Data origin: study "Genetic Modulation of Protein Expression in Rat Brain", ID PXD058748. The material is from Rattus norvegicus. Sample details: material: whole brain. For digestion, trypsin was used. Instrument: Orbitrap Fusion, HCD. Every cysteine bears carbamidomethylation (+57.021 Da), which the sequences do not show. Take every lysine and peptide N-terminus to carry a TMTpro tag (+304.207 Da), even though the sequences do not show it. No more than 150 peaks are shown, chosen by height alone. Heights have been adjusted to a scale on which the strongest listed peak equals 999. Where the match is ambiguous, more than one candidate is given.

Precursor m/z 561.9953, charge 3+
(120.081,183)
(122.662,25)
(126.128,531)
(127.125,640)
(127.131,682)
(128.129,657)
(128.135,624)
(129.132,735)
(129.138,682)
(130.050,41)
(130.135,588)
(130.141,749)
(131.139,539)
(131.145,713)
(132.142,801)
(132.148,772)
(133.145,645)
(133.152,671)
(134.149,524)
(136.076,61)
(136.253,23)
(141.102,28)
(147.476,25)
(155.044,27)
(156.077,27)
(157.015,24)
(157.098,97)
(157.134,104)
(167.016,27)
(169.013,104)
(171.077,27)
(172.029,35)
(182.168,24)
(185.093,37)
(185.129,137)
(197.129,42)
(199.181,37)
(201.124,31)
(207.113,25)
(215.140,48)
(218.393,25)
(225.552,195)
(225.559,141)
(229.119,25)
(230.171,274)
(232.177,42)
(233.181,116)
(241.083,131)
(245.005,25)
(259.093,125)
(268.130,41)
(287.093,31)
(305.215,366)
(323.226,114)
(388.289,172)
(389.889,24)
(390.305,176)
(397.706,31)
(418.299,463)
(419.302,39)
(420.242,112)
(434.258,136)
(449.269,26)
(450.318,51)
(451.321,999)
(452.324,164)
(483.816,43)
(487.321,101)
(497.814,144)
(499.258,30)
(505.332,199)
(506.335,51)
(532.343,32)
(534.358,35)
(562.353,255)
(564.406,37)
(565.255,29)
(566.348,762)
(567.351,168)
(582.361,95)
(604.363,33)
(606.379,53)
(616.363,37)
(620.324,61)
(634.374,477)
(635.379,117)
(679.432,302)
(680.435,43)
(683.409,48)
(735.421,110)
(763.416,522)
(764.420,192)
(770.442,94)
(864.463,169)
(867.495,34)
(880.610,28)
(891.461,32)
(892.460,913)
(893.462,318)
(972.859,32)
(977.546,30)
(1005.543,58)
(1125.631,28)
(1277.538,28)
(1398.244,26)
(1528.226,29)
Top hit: LSEEELLDK (very high)
Calculated mass: 1682.9588 Da; Precursor error: +3.1 ppm; Matched intensity: 82%; Species: Rattus norvegicus; Neutral mass: 1682.964 Da; Order taken from the database: none
Peak assignments:
126.128,tag reporter
127.125,tag reporter
127.131,tag reporter
128.129,tag reporter
128.135,tag reporter
129.132,tag reporter
129.138,tag reporter
130.135,tag reporter
130.141,tag reporter
131.139,tag reporter
131.145,tag reporter
132.142,tag reporter
132.148,tag reporter
133.145,tag reporter
133.152,tag reporter
134.149,tag reporter
201.124,int(LD-28)
229.119,int(LD)
241.083,int(EE-18)
259.093,int(EE)
305.215,whole tag
390.305,a1
418.299,b1
419.302,b1 isotope
451.321,y1
452.324,y1 isotope
487.321,b2-18
505.332,b2
506.335,b2 isotope
566.348,y2
567.351,y2 isotope
606.379,a3
616.363,b3-18
634.374,b3
635.379,b3 isotope
679.432,y3
680.435,y3 isotope
735.421,a4
763.416,b4
764.420,b4 isotope
864.463,a5
892.460,b5
893.462,b5 isotope
977.546,a6
1005.543,b6